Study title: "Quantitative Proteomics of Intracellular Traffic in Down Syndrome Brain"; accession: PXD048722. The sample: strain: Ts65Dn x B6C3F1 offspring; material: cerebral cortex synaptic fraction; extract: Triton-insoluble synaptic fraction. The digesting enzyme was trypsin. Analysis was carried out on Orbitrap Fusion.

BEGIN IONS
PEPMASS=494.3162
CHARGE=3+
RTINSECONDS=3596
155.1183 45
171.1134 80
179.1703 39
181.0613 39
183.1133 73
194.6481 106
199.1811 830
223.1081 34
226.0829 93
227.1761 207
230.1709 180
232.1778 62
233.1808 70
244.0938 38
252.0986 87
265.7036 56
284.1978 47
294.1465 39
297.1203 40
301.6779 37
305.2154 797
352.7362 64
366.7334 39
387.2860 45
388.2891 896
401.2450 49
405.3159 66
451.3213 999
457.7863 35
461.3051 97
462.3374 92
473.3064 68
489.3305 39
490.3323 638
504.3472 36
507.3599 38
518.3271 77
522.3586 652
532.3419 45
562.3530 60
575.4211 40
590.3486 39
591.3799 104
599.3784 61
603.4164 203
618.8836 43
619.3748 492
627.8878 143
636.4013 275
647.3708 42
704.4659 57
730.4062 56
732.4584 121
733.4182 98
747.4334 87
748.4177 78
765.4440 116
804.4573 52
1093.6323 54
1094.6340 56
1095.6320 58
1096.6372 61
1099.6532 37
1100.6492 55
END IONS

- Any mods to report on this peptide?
  Yes, it has a TMTpro tag on K4 and a TMTpro tag on K8.

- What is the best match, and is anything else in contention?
  LLGK(tmtpro)ENAK(tmtpro)
Probability correct: 99%

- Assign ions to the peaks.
  171.1134 internal LG
199.1811 a2
226.0829 internal EN-H2O
227.1761 b2
244.0938 internal EN
284.1978 b3
305.2154 cleaved tag
451.3213 y1
462.3374 internal GK(tmtpro)-CO
490.3323 internal GK(tmtpro)
504.3472 y2-H2O
522.3586 y2
562.3530 internal K(tmtpro)E
599.3784 y5++
603.4164 internal LGK(tmtpro)
618.8836 y6-H2O++
619.3748 y3-NH3
627.8878 y6++
636.4013 y3
732.4584 internal LGK(tmtpro)E
733.4182 internal GK(tmtpro)EN
747.4334 y4-H2O
748.4177 y4-NH3
765.4440 y4

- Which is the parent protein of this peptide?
  Mitochondrial import receptor subunit TOM70 (Tomm70, Q9CZW5), residues 237 to 244 (other genes whose proteins hold it: 1).

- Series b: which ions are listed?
  b2 and b3.

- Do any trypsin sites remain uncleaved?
  Number missed: 1, directly after K4.

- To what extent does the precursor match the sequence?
  The calculated m/z is 494.3163, so the error is -0.2 ppm.